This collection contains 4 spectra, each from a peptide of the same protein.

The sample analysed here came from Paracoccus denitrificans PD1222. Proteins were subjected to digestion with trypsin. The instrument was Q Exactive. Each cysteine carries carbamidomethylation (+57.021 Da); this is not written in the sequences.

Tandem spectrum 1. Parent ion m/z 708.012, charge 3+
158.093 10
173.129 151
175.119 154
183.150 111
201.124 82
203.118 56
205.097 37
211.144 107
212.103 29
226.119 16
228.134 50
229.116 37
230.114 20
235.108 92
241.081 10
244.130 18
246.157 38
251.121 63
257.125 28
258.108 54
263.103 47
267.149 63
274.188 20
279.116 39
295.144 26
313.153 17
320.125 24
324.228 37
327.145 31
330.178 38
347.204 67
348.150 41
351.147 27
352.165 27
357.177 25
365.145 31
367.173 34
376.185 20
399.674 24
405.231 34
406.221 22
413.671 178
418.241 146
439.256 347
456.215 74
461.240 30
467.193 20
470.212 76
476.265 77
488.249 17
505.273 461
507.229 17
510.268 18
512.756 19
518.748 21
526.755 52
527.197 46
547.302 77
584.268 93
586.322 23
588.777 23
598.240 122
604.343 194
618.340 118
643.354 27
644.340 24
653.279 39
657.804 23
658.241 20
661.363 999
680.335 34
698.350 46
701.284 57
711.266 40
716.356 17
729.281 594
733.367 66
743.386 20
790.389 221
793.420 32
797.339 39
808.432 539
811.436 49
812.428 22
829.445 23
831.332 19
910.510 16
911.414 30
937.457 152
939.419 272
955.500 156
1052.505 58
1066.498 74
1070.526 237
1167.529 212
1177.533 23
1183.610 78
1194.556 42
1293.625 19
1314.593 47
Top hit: AGTHCAMPLLDFFGVSATAR 99%
Labelled peaks: 175.119 is y1; 246.157 is y2; 347.204 is y3; 418.241 is y4; 505.273 is y5; 604.343 is y6; 661.363 is y7; 808.432 is y8; 955.500 is y9; 1070.526 is y10; 1183.610 is y11; 230.114 is b3; 367.173 is b4; 598.240 is b6; 729.281 is b7; 365.145 is b7++; 413.671 is b8++; 939.419 is b9; 470.212 is b9++; 1052.505 is b10; 526.755 is b10++; 1167.529 is b11; 584.268 is b11++; 1314.593 is b12; 657.804 is b12++; 158.093 is y1-NH3; 330.178 is y3-NH3; 488.249 is y5-NH3; 643.354 is y7-H2O; 644.340 is y7-NH3; 212.103 is b3-H2O; 711.266 is b7-H2O; 701.284 is a7; 183.150 is int PL-CO; 205.097 is int FG; 211.144 is int PL; 226.119 is int GVS-H2O; 235.108 is int DF-CO; 244.130 is int GVS; 263.103 is int DF; 267.149 is int FF-CO; 295.144 is int FF; 324.228 is int PLL; 352.165 is int FFG; 376.185 is int LDF; 439.256 is int PLLD; 467.193 is int DFFG; 586.322 is int PLLDF

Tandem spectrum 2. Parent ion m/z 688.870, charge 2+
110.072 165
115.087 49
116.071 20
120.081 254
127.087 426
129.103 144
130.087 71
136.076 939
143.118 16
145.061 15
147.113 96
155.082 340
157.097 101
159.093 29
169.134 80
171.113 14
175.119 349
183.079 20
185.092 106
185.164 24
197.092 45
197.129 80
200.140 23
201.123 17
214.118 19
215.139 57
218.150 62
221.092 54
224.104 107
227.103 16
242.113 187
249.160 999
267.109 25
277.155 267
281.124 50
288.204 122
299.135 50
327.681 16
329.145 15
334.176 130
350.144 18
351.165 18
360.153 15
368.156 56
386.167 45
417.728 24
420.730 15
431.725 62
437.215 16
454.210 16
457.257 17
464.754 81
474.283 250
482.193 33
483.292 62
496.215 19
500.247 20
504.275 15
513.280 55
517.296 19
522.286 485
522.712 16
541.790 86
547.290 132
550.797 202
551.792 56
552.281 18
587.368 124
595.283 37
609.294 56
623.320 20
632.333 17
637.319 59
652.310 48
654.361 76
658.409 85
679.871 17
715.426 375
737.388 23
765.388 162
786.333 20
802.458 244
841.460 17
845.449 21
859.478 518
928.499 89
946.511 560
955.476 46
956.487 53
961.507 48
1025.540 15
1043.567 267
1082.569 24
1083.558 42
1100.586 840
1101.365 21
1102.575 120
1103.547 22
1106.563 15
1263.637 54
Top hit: LYGPSGSGAIWIR 99%
Labelled peaks: 175.119 is y1; 288.204 is y2; 474.283 is y3; 587.368 is y4; 658.409 is y5; 715.426 is y6; 802.458 is y7; 859.478 is y8; 946.511 is y9; 1043.567 is y10; 522.286 is y10++; 1100.586 is y11; 550.797 is y11++; 632.333 is y12++; 277.155 is b2; 334.176 is b3; 457.257 is y3-NH3; 928.499 is y9-H2O; 464.754 is y9-H2O++; 513.280 is y10-H2O++; 1082.569 is y11-H2O; 1083.558 is y11-NH3; 541.790 is y11-H2O++; 623.320 is y12-H2O++; 500.247 is b5-H2O; 249.160 is a2; 679.871 is p-H2O++; 127.087 is int GP-CO; 145.061 is int SG; 155.082 is int GP; 157.097 is int PS-CO; 185.092 is int PS; 221.092 is int YG; 224.104 is int GPS-H2O; 242.113 is int GPS; 299.135 is int GPSG; 329.145 is int PSGS; 386.167 is int PSGSG; 136.076 is imm Y; 159.093 is imm W

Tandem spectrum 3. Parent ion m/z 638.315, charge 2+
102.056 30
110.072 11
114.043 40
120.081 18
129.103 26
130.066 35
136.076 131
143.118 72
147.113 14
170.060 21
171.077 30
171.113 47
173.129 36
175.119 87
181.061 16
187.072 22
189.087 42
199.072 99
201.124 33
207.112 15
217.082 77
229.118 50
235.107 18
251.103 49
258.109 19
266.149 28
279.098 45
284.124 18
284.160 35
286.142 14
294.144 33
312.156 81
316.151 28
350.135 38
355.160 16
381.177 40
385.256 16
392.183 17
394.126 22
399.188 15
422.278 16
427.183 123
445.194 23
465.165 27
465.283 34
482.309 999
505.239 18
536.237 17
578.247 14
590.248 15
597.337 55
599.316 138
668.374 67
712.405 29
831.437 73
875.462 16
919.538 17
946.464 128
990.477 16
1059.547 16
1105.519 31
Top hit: ESIDYADPPLR 99%
Labelled peaks: 175.119 is y1; 385.256 is y3; 482.309 is y4; 597.337 is y5; 668.374 is y6; 831.437 is y7; 946.464 is y8; 1059.547 is y9; 217.082 is b2; 445.194 is b4; 465.283 is y4-NH3; 199.072 is b2-H2O; 312.156 is b3-H2O; 427.183 is b4-H2O; 590.248 is b5-H2O; 102.056 is a1; 189.087 is a2; 173.129 is int SI-CO; 187.072 is int AD; 201.124 is int SI; 207.112 is int YA-CO; 229.118 is int ID; 235.107 is int YA; 251.103 is int DY-CO; 279.098 is int DY; 284.124 is int ADP; 316.151 is int SID; 350.135 is int DYA; 381.177 is int ADPP; 392.183 is int IDY; 465.165 is int DYAD; 136.076 is imm Y
Apparently also in the isolation window: AVDDYIPTPER, 2+, precursor 638.31. Ions: 171.113 is b2; 286.142 is b3; 599.316 is y5; 875.462 is y7; 1105.519 is y9

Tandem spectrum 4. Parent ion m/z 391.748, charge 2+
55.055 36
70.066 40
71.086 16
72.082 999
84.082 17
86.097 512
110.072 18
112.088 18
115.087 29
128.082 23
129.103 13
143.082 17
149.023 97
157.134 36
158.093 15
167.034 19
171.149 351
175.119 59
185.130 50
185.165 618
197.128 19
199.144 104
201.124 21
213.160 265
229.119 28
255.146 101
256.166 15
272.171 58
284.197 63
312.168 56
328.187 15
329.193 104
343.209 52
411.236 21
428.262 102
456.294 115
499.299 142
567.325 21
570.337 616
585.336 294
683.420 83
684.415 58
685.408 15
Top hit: VLAAVGPR 99%
Labelled peaks: 175.119 is y1; 272.171 is y2; 329.193 is y3; 428.262 is y4; 499.299 is y5; 570.337 is y6; 683.420 is y7; 213.160 is b2; 284.197 is b3; 158.093 is y1-NH3; 255.146 is y2-NH3; 312.168 is y3-NH3; 411.236 is y4-NH3; 185.165 is a2; 115.087 is int AA-CO; 143.082 is int AA; 157.134 is int LA-CO; 185.130 is int LA; 256.166 is int LAA; 70.066 is imm P; 72.082 is imm V; 86.097 is imm L/I; 112.088 is imm R-NH3
Apparently also in the isolation window: VVEIAPR, 2+, precursor 392.24. Ions: 199.144 is b2; 328.187 is b3; 343.209 is y3; 456.294 is y4; 585.336 is y5

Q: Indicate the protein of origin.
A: Cysteine desulfurase (Pden_3970, A1B942).

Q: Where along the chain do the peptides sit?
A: VLAAVGPR (157-164), LYGPSGSGAIWIR (224-236), ESIDYADPPLR (259-269), AGTHCAMPLLDFFGVSATAR (357-376).

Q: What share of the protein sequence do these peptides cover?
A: Coverage by residue: 52 of 403 (13%).